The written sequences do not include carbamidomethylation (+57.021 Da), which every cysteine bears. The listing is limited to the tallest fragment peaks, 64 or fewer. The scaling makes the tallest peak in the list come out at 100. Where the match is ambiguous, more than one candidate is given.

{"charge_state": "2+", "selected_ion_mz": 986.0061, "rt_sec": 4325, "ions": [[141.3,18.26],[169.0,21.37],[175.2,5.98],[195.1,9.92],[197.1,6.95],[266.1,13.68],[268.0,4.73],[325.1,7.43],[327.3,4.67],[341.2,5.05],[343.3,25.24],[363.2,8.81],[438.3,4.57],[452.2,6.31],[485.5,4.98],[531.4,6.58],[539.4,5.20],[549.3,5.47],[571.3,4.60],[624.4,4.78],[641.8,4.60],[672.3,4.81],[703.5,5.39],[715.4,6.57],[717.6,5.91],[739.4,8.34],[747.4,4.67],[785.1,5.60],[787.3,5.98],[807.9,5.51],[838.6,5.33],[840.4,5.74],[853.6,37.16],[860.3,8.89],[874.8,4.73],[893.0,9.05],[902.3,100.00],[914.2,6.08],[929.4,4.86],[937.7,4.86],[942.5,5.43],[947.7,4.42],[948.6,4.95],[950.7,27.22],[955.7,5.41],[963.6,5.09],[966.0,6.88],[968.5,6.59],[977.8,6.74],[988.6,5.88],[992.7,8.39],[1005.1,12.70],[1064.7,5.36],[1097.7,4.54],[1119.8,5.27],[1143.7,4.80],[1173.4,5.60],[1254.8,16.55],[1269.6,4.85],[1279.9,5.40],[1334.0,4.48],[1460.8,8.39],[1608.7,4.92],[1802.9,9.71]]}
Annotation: 343.3 = y3 +PVK | 739.4 = y7 | 840.4 = y8 +T | 1254.8 = y11 +PWM | 1608.7 = y15 | 853.6 = y16++ +P | 1802.9 = y17 +P | 902.3 = y17++ | 950.7 = y18++ +P | 169.0 = b2 +AP | 266.1 = b3 +P | 363.2 = b4 +P | 531.4 = b6 +PA | 717.6 = b8 +GE | 325.1 = y3-H2O | 438.3 = y4-H2O | 624.4 = y6-H2O | 893.0 = y17-H2O++ | 141.3 = a2
Top hit: APPPPAGEPWMTPEGIPVK
Conf.: 0.99
Molecular formula: C92H139N21O25S
Precursor error: +0.2 ppm
Matched intensity: 56%
Measured neutral mass: 1969.998 Da
Order not shown by the fragments: P5-A6, G7-E8, P9-M11, P13-I16, P17-K19

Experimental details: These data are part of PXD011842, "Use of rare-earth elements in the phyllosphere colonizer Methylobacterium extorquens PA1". The material is from Methylorubrum extorquens PA1. enzyme=trypsin. Acquisition: HCD on Orbitrap Fusion. Low-resolution MS/MS; allow 0.5 m/z on fragment masses.